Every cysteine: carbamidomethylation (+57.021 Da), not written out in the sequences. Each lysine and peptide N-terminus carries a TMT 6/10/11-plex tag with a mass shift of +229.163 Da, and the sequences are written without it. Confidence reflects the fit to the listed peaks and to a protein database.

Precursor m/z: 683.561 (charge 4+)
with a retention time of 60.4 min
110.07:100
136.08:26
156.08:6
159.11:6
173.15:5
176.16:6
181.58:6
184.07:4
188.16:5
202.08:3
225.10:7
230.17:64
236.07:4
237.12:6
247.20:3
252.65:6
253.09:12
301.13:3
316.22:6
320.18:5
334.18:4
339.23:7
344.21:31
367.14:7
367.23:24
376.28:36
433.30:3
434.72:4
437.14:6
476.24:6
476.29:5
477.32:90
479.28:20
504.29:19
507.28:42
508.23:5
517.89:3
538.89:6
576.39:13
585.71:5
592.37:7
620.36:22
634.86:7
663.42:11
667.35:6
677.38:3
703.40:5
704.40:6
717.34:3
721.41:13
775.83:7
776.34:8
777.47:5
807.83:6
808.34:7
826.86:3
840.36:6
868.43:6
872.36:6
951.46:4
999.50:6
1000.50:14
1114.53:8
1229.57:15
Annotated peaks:
376.28 → y1
477.32 → y2
576.39 → y3
663.42 → y4
777.47 → y5
367.23 → b1
504.29 → b2
252.65 → b2^2
667.35 → b3
334.18 → b3^2
868.43 → b5
434.72 → b5^2
508.23 → b6^2
951.46 → b6-CH4SO
1114.53 → b7-CH4SO
807.83 → b11-H3PO4^2
872.36 → b12-H3PO4^2
339.23 → a1
476.29 → a2
184.07 → int(SN-H2O)
202.08 → int(SN)
225.10 → int(HD-CO)
253.09 → int(HD)
301.13 → int(HY)
110.07 → imm H
136.08 → imm Y
230.17 → tag ion
808.34 → b11-H3PO4^2 M+1
Proposed sequence: HHYSNM[Oxidation]YHDS[Phospho]DELNSVTK
Confidence: 0.98
PTMs: oxidation on M6 and phosphorylation on S10
Share of listed intensity explained: 61%
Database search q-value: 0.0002
Protein match: RING finger protein PFE0100w (PFE0100w, Q8I480)
Residues: 809-826
Taxon: Plasmodium falciparum
Neutral mass: 2730.215 Da

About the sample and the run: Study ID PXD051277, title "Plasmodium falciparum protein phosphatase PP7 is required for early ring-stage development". Sample source (organism): Plasmodium falciparum 3D7. Experimental condition: strain: 3D7 DiCre PP7-HA:loxP; material: schizonts (saponin-lysed parasite pellet); medium: RPMI 1640 with Albumax II in human erythrocytes; extract: SMOAC phosphopeptide enrichment, basic reversed-phase fractionation; tmt channels: vehicle (DMSO) vs rapamycin-induced PP7 disruption, 5 each; fraction: fraction 4. Protein cleavage by trypsin. Run on Orbitrap Eclipse, fragmented with HCD.